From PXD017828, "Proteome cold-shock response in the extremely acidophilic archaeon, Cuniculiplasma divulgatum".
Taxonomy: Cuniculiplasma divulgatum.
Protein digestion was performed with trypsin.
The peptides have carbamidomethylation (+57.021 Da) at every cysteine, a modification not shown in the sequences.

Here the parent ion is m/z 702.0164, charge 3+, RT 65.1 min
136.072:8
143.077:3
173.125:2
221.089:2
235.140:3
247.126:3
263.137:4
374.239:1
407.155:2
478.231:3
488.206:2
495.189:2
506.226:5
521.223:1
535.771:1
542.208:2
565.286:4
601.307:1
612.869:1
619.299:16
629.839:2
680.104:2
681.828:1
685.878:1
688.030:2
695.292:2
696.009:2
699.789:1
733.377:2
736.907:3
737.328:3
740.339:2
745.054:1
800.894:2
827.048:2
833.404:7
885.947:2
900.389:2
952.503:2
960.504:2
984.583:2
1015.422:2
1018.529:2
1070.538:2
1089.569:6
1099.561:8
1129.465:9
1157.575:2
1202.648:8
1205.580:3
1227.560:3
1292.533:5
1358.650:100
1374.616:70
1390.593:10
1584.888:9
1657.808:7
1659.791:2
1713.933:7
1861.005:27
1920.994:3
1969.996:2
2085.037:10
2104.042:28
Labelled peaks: 1070.538 -> y9, 535.771 -> y9^2, 1157.575 -> y10, 800.894 -> y15^2, 1657.808 -> y16, 885.947 -> y17^2, 696.009 -> p-H2O^3
Top candidate: VSFLGGGTDISPFLEQHGSR, 90%
Modified residues: none
Mass error: -5.3 ppm
Intensity explained: 4%
Backbone bonds with an ion: 5 of 19
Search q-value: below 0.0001
Measured neutral mass: 2103.027 Da
Order taken from the database: V1-F3, G6-I10, P12-R20